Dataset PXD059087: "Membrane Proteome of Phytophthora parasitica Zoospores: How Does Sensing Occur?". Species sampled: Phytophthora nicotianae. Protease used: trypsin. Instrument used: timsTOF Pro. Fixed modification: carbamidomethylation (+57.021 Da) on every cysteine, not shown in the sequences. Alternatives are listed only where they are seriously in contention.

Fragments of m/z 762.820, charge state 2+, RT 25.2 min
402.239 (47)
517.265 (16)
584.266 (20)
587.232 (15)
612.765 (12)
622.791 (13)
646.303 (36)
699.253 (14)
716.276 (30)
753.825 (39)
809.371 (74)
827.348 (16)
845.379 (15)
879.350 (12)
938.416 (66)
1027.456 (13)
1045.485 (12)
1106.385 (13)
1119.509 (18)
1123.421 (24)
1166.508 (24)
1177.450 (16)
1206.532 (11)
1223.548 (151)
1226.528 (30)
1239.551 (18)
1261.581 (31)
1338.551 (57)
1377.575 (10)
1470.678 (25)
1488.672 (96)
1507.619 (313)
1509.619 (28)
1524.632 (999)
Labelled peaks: 402.239 (y4), 517.265 (y5), 646.303 (y6), 809.371 (y7), 938.416 (y8), 1166.508 (y10), 1223.548 (y11), 1338.551 (y12), 587.232 (b5), 716.276 (b6), 879.350 (b7), 1123.421 (b9), 699.253 (b6-17), 1106.385 (b9-17), 753.825 (precursor-18^2), 1524.632 (precursor)
Possible sequences:
  WDGPMQ[Deamidated]YEDPTGK - 99%
Mods: deamidation on Q6; Molecular formula: C67H93N15O24S; Matched intensity: 70%; Bond coverage: 8 of 12; Measured neutral mass: 1523.625 Da